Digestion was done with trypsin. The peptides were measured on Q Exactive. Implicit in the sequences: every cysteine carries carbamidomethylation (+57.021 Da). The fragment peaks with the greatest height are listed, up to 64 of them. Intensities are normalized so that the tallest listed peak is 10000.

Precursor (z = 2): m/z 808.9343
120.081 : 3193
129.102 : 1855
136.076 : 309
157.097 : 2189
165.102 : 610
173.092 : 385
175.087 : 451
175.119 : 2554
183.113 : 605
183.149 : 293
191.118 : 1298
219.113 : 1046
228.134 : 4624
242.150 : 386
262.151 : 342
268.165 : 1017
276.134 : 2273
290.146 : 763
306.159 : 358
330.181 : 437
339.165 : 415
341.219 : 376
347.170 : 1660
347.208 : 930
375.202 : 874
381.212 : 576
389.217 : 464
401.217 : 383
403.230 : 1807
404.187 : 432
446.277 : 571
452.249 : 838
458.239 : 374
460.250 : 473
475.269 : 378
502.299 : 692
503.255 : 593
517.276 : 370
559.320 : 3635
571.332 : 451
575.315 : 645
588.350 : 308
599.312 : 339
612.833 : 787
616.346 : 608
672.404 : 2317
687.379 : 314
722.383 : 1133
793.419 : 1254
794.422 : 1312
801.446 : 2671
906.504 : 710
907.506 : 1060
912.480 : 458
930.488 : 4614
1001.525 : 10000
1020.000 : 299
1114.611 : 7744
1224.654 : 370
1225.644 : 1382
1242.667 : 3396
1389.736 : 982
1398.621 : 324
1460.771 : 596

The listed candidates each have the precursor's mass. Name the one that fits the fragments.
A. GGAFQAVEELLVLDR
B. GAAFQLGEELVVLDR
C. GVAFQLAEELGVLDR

C
Compare the matched b and y ions: 4 for A, 5 for B and 18 for C.

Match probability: 0.99
Annotated peaks:
1001.525,y9
1114.611,y10
228.134,b3
930.488,y8
559.320,y5
1242.667,y11
120.081,imm F
801.446,y7
175.119,y1
672.404,y6
276.134,internal FQ
157.097,b2
129.102,a2
403.230,y3
347.170,internal AFQ
1225.644,y11-NH3
191.118,internal AF-CO
722.383,y13-NH3(2+)
219.113,internal AF
1389.736,y12
347.208,a4
375.202,b4
612.833,y11-H2O(2+)
290.146,y2
502.299,y4
616.346,b6
1460.771,y13
389.217,internal FQL
912.480,y8-H2O
242.150,internal QL
1224.654,y11-H2O
599.312,b6-NH3
687.379,b7
588.350,a6